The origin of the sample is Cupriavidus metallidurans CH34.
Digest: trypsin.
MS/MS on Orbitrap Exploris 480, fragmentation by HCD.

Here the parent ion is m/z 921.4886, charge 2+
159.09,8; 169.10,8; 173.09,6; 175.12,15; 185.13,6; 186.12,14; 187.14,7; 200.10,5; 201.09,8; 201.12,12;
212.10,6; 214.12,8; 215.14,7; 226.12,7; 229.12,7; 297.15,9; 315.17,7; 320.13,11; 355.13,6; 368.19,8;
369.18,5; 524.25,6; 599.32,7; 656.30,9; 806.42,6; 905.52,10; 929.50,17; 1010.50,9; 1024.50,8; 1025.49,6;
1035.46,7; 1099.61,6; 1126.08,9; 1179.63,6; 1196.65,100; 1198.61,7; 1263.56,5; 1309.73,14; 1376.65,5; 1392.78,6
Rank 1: NVTAM[+15.9949]LPGLGWNVAVQR (confidence 0.90)
Mods: oxidation on M5 | Theoretical neutral mass: 1840.9618 Da | Precursor error: +0.5 ppm | Intensity explained: 63% | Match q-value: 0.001 | Protein's organism: Cupriavidus metallidurans | Cleavage: one end was not made by the enzyme | Stretches of unproven order: N1-V2, A4-M5, G8-L9, G10-Q16
Assignments:
Imm-W: 159.09
TA internal: 173.09
y1: 175.12
a2: 186.12
VT internal: 201.12
b2: 214.12
b3-H2O: 297.15
b3: 315.17
TAM[+15.9949] internal: 320.13
b4-H2O: 368.19
b4-NH3: 369.18
y15-NH3++: 806.42
y8: 929.50
y10: 1099.61
y11-NH3: 1179.63
y11: 1196.65
y12: 1309.73
y13-CH4SO: 1392.78